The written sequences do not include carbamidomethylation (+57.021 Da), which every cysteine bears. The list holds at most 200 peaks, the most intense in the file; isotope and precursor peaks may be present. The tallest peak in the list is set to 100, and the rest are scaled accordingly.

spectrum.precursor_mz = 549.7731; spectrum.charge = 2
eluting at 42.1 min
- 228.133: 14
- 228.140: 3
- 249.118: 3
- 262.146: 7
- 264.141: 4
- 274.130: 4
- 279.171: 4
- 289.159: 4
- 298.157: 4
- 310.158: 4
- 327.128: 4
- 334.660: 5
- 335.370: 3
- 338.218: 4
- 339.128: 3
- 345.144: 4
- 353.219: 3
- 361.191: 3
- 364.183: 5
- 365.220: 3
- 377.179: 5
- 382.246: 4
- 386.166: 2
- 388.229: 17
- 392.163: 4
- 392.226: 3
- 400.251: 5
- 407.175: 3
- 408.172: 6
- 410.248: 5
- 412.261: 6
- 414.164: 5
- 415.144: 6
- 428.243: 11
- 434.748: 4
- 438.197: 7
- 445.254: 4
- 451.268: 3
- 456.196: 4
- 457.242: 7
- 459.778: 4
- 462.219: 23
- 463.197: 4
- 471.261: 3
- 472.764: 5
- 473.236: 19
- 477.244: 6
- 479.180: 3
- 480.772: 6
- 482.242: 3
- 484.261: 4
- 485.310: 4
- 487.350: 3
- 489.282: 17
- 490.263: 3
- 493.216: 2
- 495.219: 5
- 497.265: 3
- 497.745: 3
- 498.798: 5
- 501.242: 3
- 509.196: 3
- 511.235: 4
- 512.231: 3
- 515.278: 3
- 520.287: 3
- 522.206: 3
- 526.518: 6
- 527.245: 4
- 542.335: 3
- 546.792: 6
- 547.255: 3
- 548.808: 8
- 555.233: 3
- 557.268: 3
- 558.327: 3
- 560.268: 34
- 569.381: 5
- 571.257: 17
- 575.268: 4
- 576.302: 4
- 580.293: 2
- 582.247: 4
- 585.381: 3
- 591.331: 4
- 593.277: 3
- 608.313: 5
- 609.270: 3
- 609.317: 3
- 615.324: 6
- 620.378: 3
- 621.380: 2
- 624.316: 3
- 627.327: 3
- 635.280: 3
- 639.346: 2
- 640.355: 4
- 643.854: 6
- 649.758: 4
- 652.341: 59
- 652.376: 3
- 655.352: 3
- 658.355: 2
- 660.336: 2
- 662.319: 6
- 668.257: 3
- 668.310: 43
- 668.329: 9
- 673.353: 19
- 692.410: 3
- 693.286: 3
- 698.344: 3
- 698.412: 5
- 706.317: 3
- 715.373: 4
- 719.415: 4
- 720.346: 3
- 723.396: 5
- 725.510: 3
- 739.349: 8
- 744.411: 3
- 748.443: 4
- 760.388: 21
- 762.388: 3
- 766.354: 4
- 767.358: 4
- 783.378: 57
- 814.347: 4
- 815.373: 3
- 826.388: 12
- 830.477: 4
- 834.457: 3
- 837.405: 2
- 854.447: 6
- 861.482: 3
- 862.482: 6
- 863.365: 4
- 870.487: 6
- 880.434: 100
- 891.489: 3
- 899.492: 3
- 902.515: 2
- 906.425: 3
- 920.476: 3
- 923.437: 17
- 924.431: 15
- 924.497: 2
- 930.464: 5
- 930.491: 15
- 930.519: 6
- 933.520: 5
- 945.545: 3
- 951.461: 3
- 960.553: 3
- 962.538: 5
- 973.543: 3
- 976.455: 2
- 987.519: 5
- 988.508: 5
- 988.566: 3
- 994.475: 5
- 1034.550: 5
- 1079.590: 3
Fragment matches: y2+ (289.159) | b3-H2O+ (298.157) | y3+ (388.229) | PMY internal (392.163) | APMY internal (463.197) | y4-H2O+ (471.261) | y4+ (489.282) | y5+ (652.341) | PMYTVN internal (706.317) | y6-NH3+ (766.354) | y6+ (783.378) | y7+ (880.434) | b8-H2O+ (906.425) | y8+ (951.461)
Top hit: FAPMYTVNR, 99%
Modifications: none
Elemental formula: C50H75N13O13S
Calculated monoisotopic mass: 1097.5328 Da
Mass error: -1.0 ppm
Cleavages seen: 7 of 8
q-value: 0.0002
Order not shown by the fragments: N8-R9

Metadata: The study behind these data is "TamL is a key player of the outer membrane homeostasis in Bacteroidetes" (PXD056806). Source species: Flavobacterium johnsoniae. Sample conditions: medium: CYE medium. Peptides were generated by digestion with trypsin. Measurements were performed with timsTOF Pro as the instrument.